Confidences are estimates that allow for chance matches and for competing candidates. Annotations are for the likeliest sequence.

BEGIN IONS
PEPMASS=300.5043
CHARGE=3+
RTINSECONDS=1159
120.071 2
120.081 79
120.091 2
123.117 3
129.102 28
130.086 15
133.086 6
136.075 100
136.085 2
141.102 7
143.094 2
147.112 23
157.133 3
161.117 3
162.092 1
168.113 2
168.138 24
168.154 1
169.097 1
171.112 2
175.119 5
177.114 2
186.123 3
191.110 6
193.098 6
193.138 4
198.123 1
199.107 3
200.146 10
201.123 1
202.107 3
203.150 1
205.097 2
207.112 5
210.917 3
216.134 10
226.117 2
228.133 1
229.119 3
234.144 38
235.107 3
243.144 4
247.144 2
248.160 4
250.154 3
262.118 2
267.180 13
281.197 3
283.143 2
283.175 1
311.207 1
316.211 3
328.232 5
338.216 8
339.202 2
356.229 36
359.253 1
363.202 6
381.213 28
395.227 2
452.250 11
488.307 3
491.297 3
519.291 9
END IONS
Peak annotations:
ion	m/z
imm F	120.081
y1-H2O	129.102
y1-NH3	130.086
imm Y	136.075
b3-H2O^2	141.102
y1	147.112
b2-H2O	168.113
b2-NH3	169.097
internal GL	171.112
b2	186.123
y3^2	191.110
internal FS-CO	207.112
y2-H2O	216.134
internal GLG	228.133
y2	234.144
internal FS	235.107
b3-H2O	281.197
a4	328.232
b4-H2O	338.216
b4-NH3	339.202
b4	356.229
y3-H2O	363.202
y3	381.213
a5	491.297
b5	519.291
Best match: KGLGYFSK
Estimated probability: 95%
Also possible: none
Formula: C43H66N10O11
Precursor mass error: -0.2 ppm
Intensity explained: 74%
Species: Arabidopsis thaliana

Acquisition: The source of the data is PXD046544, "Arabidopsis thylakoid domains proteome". The sample originates from Arabidopsis thaliana. Thylakoids from rosettes solubilised with digitonin, fractions pelleted by differential centrifugation; short SDS-PAGE, in-gel trypsin digestion; C18 nanoLC 60 min gradient, Q Exactive HF data-dependent MS/MS, iRT peptides spiked. Sample details: strain: Col-0; genotype: wild type; material: thylakoid grana fraction. The proteins were cleaved with trypsin. The technique used to fragment the peptides was HCD.